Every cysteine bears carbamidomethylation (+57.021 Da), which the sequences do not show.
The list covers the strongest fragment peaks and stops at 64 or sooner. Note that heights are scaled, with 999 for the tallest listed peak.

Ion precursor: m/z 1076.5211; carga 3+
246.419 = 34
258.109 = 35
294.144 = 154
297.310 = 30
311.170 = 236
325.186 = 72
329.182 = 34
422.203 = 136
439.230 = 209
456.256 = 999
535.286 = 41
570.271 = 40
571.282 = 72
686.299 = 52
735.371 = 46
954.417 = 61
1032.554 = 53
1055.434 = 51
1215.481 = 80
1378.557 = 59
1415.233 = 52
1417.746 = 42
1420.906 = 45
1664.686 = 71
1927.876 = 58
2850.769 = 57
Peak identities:
456.256 → y4
571.282 → y5
686.299 → y6
954.417 → y8
1215.481 → y10
1378.557 → y11
311.170 → b3
439.230 → b4
294.144 → b3-NH3
422.203 → b4-NH3
535.286 → b5-NH3
1417.746 → b13-NH3
258.109 → int. QE
325.186 → int. PVQ
329.182 → int. QIS
Sequence: NPVQISQEQLLALETALYCTHMDDPSPR as its M+1 isotope
P(correct): 90%
Formula: C138H220N38O47S2
Cleavages seen: 8 of 27
From protein: Carbonic anhydrase 12 (CA12, O43570)
Protein's organism: Homo sapiens
Precursor neutral mass: 3226.541 Da (M+1 peak)
Residues the ladder does not order: N1-V3, I5-L17, C19-T20, H21-M22, P25-R28

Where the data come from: This sample is of Homo sapiens origin. Sample conditions: material: colon mucosa biopsy; clinical group: rheumatoid arthritis, gastrointestinal healthy; method: label-free LC-MS/MS, Q Exactive Plus, positive DDA. Protease for the digest: trypsin. The data were collected using HCD fragmentation.